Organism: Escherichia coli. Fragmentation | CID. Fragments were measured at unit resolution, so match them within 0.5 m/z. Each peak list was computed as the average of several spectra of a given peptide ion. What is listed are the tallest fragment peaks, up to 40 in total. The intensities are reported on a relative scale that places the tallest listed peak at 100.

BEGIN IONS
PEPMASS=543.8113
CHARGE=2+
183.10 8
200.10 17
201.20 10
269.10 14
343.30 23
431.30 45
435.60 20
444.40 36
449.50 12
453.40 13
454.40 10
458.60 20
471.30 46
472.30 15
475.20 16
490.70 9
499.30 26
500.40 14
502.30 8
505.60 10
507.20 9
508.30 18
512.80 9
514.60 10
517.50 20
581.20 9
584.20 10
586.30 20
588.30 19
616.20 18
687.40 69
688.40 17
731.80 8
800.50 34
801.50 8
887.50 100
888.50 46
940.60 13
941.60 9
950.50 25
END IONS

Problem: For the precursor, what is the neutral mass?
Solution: The expression (m/z − 1.00728) × 2 evaluates to 1085.608 Da.

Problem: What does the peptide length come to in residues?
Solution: The peptide is 10 residues long.

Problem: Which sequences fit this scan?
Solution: AQSLTDKPVK
Posterior probability: 99%

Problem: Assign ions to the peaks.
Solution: {"b2-NH3": 183.10, "b2": 200.10, "b3-H2O": 269.10, "y3": 343.30, "y8 2+": 444.40, "y4-H2O": 453.40, "y4": 471.30, "y4 M+1": 472.30, "y9 2+": 508.30, "y5": 586.30, "a6": 588.30, "b6": 616.20, "y6": 687.40, "y6 M+1": 688.40, "y7": 800.50, "y7 M+1": 801.50, "y8": 887.50, "y8 M+1": 888.50, "b9": 940.60, "b9 M+1": 941.60}

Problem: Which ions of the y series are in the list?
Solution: y3, y4, y5, y6, y7, y8 and y9.

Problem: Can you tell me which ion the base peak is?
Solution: For m/z 887.50, the assignment is y8: the last 8 residues (SLTDKPVK), charge 1+.